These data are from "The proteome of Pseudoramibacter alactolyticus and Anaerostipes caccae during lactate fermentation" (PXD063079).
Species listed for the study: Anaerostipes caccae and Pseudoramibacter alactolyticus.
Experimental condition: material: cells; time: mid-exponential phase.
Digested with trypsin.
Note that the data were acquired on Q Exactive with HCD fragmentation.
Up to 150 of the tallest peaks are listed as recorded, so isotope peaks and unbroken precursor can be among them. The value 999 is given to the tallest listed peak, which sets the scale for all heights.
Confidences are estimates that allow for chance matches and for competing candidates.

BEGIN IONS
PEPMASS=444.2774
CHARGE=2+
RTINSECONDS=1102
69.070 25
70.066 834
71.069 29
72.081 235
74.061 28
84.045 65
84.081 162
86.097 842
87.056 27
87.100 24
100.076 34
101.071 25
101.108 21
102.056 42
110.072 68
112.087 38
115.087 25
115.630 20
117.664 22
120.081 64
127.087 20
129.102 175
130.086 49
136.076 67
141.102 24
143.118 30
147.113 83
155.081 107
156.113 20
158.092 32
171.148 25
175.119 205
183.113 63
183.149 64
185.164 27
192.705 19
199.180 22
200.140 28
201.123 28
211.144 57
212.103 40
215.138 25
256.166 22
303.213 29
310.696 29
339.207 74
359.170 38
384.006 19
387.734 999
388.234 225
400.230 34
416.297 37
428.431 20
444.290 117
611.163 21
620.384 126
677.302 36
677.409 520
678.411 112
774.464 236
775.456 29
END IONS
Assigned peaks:
175.119 y(1)
303.213 y(2)
416.297 y(3)
620.384 y(5)
310.696 y(5)(2+)
677.409 y(6)
339.207 y(6)(2+)
774.464 y(7)
387.734 y(7)(2+)
211.144 b(2)
158.092 y(1)-NH3
183.149 a(2)
127.087 internal PG-CO
155.081 internal PG
212.103 internal PGG
359.170 internal PGGF
70.066 imm. P
84.081 imm. K-NH3
86.097 imm. L/I
101.108 imm. K
112.087 imm. R-NH3
120.081 imm. F
71.069 imm. P iso1
87.100 imm. L/I iso1
388.234 y(7)(2+) iso1
678.411 y(6) iso1
Top candidate: IPGGFLKR
Chance of being right: 98%
Not ruled out: none close
Calculated mass: 886.5389 Da; Mass error: +1.5 ppm; Share of listed intensity explained: 76%; Backbone bonds with an ion: 6 of 7; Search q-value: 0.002